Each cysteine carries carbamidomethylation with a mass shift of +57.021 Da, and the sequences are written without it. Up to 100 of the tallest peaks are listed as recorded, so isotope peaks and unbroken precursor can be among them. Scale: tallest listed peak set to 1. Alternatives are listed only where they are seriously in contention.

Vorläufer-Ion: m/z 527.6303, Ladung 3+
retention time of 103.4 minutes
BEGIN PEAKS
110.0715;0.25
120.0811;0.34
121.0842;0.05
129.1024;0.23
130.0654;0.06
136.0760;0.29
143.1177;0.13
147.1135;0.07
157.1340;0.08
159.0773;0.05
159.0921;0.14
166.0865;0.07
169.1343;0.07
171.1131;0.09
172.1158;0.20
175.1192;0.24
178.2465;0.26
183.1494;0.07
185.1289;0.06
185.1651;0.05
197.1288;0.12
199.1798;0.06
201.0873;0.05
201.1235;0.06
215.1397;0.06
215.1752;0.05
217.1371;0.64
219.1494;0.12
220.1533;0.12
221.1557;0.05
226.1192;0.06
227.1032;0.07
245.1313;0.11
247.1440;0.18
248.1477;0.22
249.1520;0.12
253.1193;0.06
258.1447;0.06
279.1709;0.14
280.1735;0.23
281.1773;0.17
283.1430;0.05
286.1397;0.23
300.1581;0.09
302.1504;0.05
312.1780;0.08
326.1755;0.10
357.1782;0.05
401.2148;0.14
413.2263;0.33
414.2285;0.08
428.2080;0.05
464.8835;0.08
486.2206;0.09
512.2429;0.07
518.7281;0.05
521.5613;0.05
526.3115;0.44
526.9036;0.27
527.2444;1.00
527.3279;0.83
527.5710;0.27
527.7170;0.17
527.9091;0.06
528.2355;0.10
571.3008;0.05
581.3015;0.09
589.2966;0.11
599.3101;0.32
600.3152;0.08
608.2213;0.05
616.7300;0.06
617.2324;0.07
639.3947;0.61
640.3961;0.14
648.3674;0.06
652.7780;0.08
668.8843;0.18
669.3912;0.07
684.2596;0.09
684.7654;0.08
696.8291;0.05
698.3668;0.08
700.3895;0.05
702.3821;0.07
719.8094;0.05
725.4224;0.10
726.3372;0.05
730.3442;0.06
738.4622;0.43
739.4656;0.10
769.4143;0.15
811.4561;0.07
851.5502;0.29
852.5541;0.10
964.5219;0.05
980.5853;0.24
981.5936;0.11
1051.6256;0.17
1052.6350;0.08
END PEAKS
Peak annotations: 175.1192 y(1), 312.1780 y(2), 413.2263 y(3), 639.3947 y(5), 738.4622 y(6), 851.5502 y(7), 980.5853 y(8), 1051.6256 y(9), 668.8843 y(12)(2+), 725.4224 y(13)(2+), 245.1313 b(2), 302.1504 b(3), 730.3442 b(7), 217.1371 a(2), 286.1397 int LGD, 300.1581 int DLA, 357.1782 int GDLA, 110.0715 imm H, 414.2285 y(3) 13C, 640.3961 y(5) 13C, 669.3912 y(12)(2+) 13C, 739.4656 y(6) 13C, 852.5541 y(7) 13C, 981.5936 y(8) 13C, 1052.6350 y(9) 13C
Match: MLGDLAELVLITHR
Certainty: 90%
Molecular formula: C70H121N19O20S
Share of listed intensity explained: 33%
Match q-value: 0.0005
Observed mass: 1579.869 Da
Order not fixed by the main ion series: D4-L5

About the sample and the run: The origin of the sample is Moorella thermoacetica ATCC 39073. Conditions of this sample: strain: ATCC 39073. Protease used: trypsin. The instrument was Orbitrap Fusion Lumos, and the fragmentation method was HCD.